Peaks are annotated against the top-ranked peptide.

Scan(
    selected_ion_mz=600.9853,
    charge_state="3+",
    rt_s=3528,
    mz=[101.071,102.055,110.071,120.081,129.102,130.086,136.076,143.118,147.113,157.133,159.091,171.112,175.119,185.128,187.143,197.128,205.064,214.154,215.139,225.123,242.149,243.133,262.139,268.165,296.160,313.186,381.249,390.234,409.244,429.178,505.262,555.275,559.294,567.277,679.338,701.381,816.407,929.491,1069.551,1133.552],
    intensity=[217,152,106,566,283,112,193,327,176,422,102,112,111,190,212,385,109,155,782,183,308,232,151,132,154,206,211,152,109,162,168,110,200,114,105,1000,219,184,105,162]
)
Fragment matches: none
Peptide matches: no confident match

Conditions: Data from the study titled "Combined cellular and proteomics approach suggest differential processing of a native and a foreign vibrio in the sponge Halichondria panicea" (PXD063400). Sample details: organism: Halichondria panicea; material: dissociated sponge cells. Protease used: trypsin. Instrument and fragmentation method: Q Exactive Plus, HCD.